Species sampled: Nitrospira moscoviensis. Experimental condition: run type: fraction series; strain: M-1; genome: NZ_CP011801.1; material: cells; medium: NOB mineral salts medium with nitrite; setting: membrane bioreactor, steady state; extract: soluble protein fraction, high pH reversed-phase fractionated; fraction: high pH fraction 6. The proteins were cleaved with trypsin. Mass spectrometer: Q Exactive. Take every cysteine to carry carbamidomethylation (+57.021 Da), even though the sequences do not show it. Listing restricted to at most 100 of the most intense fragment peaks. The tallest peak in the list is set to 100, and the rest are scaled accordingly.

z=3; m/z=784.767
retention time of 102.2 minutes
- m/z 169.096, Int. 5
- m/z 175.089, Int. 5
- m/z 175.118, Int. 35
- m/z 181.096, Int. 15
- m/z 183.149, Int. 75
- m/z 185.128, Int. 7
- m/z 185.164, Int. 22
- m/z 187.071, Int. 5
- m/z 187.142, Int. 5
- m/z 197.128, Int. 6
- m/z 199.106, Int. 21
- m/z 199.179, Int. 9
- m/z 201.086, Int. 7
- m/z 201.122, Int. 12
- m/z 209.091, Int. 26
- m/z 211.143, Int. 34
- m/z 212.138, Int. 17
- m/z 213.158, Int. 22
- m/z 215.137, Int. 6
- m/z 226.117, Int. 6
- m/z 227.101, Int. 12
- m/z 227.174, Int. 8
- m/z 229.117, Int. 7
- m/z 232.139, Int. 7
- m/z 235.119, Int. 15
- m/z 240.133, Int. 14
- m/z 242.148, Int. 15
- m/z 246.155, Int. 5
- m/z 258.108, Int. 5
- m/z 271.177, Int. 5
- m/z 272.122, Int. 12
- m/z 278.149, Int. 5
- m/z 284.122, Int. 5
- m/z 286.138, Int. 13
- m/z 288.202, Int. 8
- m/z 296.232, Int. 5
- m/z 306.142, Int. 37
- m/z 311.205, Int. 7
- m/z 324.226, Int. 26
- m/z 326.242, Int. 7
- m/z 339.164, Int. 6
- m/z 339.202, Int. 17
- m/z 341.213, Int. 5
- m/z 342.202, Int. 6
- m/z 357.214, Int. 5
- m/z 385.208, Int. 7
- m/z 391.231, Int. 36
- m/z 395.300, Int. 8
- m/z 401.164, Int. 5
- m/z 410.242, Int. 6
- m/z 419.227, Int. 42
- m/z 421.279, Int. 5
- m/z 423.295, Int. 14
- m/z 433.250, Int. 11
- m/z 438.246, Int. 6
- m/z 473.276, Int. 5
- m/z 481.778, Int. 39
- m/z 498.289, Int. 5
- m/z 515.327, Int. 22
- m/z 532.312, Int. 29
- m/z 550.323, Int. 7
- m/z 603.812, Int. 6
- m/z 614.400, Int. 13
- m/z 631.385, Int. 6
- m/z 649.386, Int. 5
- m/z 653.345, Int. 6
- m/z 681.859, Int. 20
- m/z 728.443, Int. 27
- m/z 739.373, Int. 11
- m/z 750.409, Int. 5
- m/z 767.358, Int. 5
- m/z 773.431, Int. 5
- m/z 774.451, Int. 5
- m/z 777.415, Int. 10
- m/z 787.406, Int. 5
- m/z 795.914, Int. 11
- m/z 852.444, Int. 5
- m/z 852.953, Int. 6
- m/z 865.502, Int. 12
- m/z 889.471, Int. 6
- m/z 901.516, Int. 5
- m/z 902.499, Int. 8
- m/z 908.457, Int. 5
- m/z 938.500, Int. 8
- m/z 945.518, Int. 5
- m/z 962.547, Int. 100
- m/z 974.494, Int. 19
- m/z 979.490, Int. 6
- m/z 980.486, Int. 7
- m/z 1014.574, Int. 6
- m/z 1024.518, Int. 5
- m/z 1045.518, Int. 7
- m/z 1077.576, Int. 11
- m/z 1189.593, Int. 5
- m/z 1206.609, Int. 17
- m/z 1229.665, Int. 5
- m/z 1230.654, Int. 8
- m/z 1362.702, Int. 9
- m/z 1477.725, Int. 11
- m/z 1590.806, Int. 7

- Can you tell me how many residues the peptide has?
  22 amino acid residues.

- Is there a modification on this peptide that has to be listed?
  No reportable modification.

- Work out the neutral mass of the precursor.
  Evaluating 3 × (m/z − 1.00728) gives 2351.279 Da.

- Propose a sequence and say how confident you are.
  EPPLLVILDGVEDPHNVGAVLR, 99%

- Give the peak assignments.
  962.547 = y9, 183.149 = internal PL-CO, 419.227 = b4-H2O, 481.778 = y9++, 306.142 = b3-H2O, 175.118 = y1, 211.143 = internal PL, 532.312 = b5-H2O, 728.443 = y7, 209.091 = b2-H2O, 324.226 = internal PLL, 185.164 = internal LV-CO, 515.327 = y5, 213.158 = internal LV, 199.106 = a2, 681.859 = y13++, 974.494 = b19-H2O++, 1206.609 = y11, 235.119 = internal PH, 423.295 = internal PLLV, 614.400 = y6, 286.138 = internal LDG, 865.502 = y8, 201.122 = internal LD-CO, 227.101 = b2, 272.122 = internal DGV, 433.250 = y8++, 1477.725 = y14, 1077.576 = y10, 795.914 = y15++, 739.373 = y14++, 199.179 = internal LL-CO, 1362.702 = y13, 227.174 = internal LL, 288.202 = y2, 229.117 = internal LD, 385.208 = internal LDGV, 1590.806 = y15, 326.242 = internal LLV, 550.323 = b5, 852.953 = y16++ isotope, 631.385 = b6-H2O, 342.202 = internal ILD, 653.345 = y12++, 603.812 = y11++, 852.444 = y16++, 1024.518 = b20-NH3++, 421.279 = internal PPLL, 1189.593 = y11-NH3, 649.386 = b6, 271.177 = y2-NH3, 401.164 = internal DGVE, 945.518 = y9-NH3, 787.406 = y15-NH3++, 473.276 = y9-NH3++

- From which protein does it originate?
  Putative TrmH family tRNA/rRNA methyltransferase YacO (yacO, A0A0K2GJM8), residues 100 to 121.

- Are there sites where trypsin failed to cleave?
  Count: 0.

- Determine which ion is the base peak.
  m/z 962.547: y9, the last 9 residues (PHNVGAVLR), charge 1+.

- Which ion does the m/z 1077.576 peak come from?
  m/z 1077.576 is due to y10, that is, the last 10 residues (DPHNVGAVLR), charge 1+.